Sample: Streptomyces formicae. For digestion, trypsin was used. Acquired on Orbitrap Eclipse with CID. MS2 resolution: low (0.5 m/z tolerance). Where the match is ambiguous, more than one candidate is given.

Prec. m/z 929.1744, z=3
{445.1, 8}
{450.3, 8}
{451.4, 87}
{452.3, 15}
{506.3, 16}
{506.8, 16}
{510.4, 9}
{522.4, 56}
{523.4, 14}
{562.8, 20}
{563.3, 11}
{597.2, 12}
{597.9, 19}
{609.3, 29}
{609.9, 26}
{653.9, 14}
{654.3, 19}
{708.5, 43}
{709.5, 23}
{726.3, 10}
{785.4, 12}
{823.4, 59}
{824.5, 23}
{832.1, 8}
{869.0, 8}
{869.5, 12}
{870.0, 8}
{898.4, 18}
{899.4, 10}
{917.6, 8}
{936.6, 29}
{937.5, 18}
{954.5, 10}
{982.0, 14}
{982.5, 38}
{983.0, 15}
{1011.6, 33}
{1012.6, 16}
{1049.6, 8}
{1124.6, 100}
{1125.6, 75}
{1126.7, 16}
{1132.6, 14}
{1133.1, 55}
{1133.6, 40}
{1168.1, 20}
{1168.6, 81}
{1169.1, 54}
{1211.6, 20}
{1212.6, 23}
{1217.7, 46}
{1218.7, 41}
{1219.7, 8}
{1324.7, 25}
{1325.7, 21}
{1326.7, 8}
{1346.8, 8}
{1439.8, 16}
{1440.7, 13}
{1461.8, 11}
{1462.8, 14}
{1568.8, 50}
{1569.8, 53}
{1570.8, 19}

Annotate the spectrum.
mz,ion
451.4,y1 +K(+304.21)
522.4,y2 +A
708.5,y3 +W
823.4,y4 +D
936.6,y5 +L
1049.6,y6 +I
1217.7,y8 +PA
1346.8,y9 +E
1461.8,y10 +D
726.3,b3 +(+304.21)-NFC(+57.02)
898.4,b5 +TA
1011.6,b6 +L
1124.6,b7 +I
1211.6,b8 +S
1324.7,b9 +L
1439.8,b10 +D
1568.8,b11 +E
785.4,b11(2+)
869.0,b13(2+) +PA
982.5,b15(2+) +IL
1133.1,b17(2+) +DW
1168.6,b18(2+) +A
653.9,b9-H2O(2+)
452.3,y1 isotope
523.4,y2 isotope
709.5,y3 isotope
824.5,y4 isotope
899.4,b5 isotope
937.5,y5 isotope
1012.6,b6 isotope
1125.6,b7 isotope
1218.7,y8 isotope
1325.7,b9 isotope
1440.7,b10 isotope
1569.8,b11 isotope

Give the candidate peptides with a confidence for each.
(+304.21)-NFC(+57.02)TALISLDEPAILDWAK(+304.21), firm, 99%